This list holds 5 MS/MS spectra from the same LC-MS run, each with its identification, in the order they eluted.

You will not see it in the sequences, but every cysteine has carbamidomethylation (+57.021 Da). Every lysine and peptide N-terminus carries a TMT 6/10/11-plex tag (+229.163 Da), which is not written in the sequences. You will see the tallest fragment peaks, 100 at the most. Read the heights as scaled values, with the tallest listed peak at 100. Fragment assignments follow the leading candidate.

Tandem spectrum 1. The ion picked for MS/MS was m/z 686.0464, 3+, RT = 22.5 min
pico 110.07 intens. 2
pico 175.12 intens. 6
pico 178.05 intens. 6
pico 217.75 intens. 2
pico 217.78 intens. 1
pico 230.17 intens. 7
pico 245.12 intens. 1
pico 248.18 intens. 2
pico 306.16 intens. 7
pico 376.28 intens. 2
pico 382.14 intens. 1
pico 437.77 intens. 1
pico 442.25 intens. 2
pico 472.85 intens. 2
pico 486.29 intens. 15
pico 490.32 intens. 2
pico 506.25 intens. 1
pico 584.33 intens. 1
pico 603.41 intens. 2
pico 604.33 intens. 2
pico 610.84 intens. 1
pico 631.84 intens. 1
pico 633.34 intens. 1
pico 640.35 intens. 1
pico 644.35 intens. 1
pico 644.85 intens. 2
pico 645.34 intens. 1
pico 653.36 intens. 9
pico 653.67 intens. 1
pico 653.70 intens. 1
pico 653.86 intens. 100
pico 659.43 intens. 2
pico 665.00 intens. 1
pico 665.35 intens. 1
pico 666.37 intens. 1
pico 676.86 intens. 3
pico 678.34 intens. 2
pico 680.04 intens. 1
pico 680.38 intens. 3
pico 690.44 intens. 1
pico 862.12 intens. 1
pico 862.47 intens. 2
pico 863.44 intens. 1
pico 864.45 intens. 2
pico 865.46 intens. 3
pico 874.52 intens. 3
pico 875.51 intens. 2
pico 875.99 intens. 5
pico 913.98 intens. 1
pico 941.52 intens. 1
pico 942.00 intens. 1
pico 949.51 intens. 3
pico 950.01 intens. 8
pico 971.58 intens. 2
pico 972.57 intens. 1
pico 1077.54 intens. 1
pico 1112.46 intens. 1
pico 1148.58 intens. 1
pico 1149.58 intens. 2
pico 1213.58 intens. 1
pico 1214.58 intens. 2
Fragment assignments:
  175.12 y1
  306.16 y2
  1112.46 y9
  472.85 b2^2+
  659.43 b5^2+
  875.99 b9^2+
  941.52 b10^2+
  680.04 prec-H2O^3+
  680.38 prec-NH3^3+
  230.17 whole tag
Proposed peptide: KKPFECGSEMR (good)
PTMs: only the fixed ones | Error: -2.0 ppm

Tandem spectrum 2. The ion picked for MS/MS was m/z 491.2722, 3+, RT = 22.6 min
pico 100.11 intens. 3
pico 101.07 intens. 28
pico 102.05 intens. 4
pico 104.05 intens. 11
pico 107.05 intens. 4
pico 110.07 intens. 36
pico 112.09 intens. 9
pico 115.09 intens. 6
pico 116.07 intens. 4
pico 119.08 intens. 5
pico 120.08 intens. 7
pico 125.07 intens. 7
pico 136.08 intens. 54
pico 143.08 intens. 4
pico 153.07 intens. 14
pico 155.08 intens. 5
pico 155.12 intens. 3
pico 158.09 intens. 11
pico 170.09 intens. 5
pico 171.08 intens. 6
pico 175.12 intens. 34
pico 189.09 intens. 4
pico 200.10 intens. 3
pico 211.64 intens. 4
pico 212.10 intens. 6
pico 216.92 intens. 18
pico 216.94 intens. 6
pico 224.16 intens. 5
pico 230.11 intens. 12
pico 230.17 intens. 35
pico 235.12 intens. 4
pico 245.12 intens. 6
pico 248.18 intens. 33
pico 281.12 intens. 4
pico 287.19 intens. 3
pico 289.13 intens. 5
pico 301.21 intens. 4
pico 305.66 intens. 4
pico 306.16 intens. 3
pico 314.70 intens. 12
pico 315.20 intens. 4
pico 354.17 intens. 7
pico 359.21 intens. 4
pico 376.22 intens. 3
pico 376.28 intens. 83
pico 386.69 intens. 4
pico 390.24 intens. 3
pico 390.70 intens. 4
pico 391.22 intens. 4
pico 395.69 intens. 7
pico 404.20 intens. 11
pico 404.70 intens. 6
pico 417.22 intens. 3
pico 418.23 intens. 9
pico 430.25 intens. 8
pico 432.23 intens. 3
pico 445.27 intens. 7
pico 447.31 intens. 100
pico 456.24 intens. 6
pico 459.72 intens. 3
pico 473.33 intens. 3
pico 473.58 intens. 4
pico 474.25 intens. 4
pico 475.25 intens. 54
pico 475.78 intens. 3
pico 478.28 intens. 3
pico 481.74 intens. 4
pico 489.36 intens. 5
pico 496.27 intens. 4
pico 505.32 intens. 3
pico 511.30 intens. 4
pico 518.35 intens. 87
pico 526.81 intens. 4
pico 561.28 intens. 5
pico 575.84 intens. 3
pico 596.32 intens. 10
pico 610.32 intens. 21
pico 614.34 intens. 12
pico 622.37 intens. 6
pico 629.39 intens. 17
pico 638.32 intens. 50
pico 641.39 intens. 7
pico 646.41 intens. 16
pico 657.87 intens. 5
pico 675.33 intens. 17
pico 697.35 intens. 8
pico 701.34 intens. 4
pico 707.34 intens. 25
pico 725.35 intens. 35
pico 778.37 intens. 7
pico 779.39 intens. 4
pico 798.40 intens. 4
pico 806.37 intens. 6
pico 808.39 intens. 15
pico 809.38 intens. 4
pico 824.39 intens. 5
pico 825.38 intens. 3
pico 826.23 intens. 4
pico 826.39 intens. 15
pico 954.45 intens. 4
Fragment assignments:
  376.28 y1
  447.31 y2
  224.16 y2^2+
  518.35 y3
  646.41 y4
  287.19 b1
  418.23 b2
  475.25 b3
  638.32 b4
  725.35 b5
  826.39 b6
  954.45 b7
  629.39 y4-NH3
  707.34 b5-H2O
  808.39 b6-H2O
  390.24 a2
  610.32 a4
  697.35 a5
  798.40 a6
  115.09 AA-CO internal
  143.08 AA internal
  171.08 ST-H2O internal
  189.09 ST internal
  200.10 QA internal
  212.10 TQ-H2O internal
  230.11 TQ internal
  101.07 imm Q
  104.05 imm M
  136.08 imm Y
  230.17 whole tag
Proposed peptide: GMGYSTQAAK (firm)
PTMs: only the fixed ones | Error: +2.8 ppm

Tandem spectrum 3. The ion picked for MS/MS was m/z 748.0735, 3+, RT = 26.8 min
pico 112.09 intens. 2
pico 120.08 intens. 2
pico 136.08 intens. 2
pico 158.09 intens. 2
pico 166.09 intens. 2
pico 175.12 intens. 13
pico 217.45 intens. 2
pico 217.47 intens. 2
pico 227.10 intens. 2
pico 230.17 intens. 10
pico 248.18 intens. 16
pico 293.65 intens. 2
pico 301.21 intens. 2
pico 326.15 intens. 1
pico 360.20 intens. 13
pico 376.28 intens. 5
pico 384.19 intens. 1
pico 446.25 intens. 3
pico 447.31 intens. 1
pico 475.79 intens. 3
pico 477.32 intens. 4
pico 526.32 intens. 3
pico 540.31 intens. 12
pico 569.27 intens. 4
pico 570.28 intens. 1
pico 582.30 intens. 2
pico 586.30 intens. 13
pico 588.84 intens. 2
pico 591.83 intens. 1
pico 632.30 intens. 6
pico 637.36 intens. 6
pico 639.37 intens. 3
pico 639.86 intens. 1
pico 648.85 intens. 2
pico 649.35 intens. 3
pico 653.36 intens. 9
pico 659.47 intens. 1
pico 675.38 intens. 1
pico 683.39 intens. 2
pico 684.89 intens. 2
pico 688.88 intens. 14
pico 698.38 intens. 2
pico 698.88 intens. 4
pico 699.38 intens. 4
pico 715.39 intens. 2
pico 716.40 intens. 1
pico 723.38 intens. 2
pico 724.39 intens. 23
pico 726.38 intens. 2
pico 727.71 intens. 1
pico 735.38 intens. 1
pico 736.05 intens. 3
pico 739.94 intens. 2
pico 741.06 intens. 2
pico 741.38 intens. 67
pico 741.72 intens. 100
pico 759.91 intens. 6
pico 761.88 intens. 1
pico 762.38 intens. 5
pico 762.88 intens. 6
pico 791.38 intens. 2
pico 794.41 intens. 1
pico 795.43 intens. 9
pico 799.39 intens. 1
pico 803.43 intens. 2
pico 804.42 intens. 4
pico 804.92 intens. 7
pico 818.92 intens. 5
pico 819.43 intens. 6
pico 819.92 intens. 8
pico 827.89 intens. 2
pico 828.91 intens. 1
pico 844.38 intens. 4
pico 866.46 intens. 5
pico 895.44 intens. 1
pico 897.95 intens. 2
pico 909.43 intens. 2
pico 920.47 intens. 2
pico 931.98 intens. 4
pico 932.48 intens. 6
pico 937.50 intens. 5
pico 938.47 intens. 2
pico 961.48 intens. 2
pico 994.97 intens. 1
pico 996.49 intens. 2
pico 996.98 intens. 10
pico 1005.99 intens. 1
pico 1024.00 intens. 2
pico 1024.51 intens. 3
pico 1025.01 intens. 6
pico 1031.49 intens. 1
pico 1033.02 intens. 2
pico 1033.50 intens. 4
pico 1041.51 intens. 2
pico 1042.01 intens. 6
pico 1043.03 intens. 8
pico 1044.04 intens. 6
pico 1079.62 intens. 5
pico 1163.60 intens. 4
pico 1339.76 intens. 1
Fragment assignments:
  376.28 y1
  477.32 y2
  637.36 y3
  724.39 y4
  795.43 y5
  866.46 y6
  937.50 y7
  1163.60 y9
  582.30 y9^2+
  475.79 b4^2+
  1079.62 b5
  540.31 b5^2+
  588.84 b6^2+
  653.36 b7^2+
  688.88 b8^2+
  759.91 b10^2+
  803.43 b11^2+
  920.47 y7-NH3
  715.39 b9-H2O^2+
  120.08 imm F
  230.17 whole tag
Proposed peptide: KFSEEPEAAASCTK (firm)
PTMs: only the fixed ones | Error: +3.0 ppm

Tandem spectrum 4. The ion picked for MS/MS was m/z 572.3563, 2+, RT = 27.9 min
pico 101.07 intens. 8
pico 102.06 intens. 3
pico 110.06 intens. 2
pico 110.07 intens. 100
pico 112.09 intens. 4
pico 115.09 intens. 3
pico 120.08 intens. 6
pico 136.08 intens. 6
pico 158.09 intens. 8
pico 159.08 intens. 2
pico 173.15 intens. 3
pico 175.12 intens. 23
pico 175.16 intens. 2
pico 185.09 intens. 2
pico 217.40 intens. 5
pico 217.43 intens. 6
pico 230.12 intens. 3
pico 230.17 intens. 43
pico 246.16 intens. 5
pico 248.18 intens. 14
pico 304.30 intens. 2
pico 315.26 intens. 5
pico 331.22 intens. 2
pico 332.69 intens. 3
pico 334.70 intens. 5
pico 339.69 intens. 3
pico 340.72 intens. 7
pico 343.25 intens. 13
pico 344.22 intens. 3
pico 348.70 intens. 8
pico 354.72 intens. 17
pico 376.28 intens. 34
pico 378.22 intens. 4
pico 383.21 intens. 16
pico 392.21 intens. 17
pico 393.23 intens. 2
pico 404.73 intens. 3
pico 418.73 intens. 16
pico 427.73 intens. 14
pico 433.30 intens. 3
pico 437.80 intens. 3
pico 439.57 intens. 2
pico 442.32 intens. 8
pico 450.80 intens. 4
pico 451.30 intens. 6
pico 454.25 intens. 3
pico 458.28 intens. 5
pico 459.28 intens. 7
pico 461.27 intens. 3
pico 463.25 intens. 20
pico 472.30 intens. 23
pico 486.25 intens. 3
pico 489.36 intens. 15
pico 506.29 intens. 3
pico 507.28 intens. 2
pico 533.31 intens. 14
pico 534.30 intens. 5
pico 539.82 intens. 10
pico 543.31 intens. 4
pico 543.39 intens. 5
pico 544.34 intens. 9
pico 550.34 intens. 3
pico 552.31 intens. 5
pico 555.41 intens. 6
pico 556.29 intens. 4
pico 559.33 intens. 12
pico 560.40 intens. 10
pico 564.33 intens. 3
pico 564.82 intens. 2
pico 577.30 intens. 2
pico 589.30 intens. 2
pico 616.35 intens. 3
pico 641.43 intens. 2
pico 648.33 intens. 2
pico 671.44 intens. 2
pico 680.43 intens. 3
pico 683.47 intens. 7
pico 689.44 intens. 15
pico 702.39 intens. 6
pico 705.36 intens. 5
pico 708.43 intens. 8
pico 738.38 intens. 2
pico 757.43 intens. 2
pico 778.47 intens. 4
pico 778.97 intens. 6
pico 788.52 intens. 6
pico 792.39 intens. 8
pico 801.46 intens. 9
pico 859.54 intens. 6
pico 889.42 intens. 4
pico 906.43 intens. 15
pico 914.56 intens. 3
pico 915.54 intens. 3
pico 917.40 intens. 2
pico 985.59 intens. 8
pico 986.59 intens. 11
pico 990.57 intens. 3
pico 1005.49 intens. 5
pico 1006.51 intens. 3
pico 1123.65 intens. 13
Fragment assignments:
  175.12 y1
  589.30 y5
  702.39 y6
  801.46 y7
  343.25 b1
  442.32 b2
  555.41 b3
  683.47 b4
  158.09 y1-NH3
  315.26 a1
  101.07 imm Q
  112.09 imm R-NH3
  230.17 whole tag
Proposed peptide: LVIQTQGR (good)
PTMs: only the fixed ones | Error: +0.5 ppm

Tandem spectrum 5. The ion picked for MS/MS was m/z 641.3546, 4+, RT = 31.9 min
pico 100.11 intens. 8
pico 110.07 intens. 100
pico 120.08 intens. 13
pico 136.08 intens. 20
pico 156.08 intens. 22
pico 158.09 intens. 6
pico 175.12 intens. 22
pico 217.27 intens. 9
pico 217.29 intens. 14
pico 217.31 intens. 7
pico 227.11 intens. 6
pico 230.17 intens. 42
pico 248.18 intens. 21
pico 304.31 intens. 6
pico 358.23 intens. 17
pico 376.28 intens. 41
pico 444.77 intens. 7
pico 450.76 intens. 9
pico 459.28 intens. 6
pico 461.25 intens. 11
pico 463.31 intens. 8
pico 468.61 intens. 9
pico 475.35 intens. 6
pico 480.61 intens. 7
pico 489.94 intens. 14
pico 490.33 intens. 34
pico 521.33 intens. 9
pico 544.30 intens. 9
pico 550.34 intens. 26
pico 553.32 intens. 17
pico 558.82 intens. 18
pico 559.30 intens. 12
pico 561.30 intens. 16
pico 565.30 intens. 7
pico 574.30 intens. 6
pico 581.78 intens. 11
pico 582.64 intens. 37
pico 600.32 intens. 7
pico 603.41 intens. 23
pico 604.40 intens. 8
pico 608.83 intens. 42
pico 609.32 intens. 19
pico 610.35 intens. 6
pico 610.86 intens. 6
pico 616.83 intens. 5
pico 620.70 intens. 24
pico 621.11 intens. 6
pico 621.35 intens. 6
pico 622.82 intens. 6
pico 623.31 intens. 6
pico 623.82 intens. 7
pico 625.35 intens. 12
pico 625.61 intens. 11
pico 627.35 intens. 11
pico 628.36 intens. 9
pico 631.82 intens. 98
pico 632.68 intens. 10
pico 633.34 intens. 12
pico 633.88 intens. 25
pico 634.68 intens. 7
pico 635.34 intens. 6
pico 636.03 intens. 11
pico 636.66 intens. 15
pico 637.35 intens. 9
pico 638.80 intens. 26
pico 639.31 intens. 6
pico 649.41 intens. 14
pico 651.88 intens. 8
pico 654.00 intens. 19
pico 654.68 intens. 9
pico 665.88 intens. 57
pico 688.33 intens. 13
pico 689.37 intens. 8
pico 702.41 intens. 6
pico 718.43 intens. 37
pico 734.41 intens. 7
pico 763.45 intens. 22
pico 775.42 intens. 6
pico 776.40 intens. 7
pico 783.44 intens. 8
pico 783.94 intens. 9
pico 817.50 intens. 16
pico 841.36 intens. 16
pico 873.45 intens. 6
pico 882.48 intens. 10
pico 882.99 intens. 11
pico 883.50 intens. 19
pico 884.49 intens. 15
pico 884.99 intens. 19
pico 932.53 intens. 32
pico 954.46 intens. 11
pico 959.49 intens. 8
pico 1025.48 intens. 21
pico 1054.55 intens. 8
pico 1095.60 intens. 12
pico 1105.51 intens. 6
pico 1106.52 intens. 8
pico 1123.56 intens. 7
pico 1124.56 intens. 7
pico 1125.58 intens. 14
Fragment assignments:
  376.28 y1
  603.41 y3
  718.43 y4
  817.50 y5
  932.53 y6
  1095.60 y7
  616.83 y8^2+
  553.32 b5^2+
  665.88 b7^2+
  734.41 b8^2+
  489.94 b8^3+
  544.30 b9^3+
  873.45 b10^2+
  582.64 b10^3+
  654.00 b12^3+
  625.35 prec-CH4SO^4+
  110.07 imm H
  136.08 imm Y
  230.17 whole tag
  625.61 prec-CH4SO^4+ M+1
Proposed peptide: KM(+15.99)ELEPQHYDVDINK (firm)
PTMs: oxidation on M2 | Error: +4.9 ppm

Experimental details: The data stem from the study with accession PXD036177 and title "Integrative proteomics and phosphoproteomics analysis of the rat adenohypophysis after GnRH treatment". Organism: Rattus norvegicus. Experimental condition: material: adenohypophysis; multiplexed conditions: negative control and GnRH (gonadorelin) treated. Proteolytic enzyme: trypsin. Acquired on Q Exactive HF with HCD.